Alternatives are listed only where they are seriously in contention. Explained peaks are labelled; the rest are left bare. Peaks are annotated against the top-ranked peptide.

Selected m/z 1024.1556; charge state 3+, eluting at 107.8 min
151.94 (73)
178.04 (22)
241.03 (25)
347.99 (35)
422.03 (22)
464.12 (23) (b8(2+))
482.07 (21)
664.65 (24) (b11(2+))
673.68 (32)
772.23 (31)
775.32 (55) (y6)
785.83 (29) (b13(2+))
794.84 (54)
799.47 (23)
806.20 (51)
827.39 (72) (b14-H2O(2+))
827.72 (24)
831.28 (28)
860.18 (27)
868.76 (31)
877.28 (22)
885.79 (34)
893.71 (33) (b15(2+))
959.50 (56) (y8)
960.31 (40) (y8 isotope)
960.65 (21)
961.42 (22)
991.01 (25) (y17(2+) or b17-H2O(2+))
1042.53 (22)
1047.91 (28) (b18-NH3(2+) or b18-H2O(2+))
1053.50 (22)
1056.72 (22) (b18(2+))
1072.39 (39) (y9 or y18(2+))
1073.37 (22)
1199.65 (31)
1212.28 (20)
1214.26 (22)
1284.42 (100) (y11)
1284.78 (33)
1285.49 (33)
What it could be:
  NEVERIEGYHTNQTDPDLPSPLFNER, probability 0.90
Modifications: none | Elemental formula: C132H200N38O47 | Precursor mass error: +0.7 ppm | Explained intensity: 41% | Cleavages seen: 6 of 25 | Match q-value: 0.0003 | Source protein: Fructose-1,6-bisphosphatase class 1 3 (fbp3, P19912) | Residues the ladder does not order: N1-G8, Y9-T11, N12-Q13, T14-D15, P16-L18, P19-S20, P21-R26

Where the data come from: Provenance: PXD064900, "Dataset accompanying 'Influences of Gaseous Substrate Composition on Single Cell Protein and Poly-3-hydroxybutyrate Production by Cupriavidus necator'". Sample from Cupriavidus necator H16. Sample details: strain: H16 (ATCC 17699); material: cell pellet; medium: defined minimal medium DSM 55 modified. Cleavage enzyme: trypsin. Data were collected on Orbitrap Fusion Lumos. Fragments were measured at unit resolution, so match them within 0.5 m/z.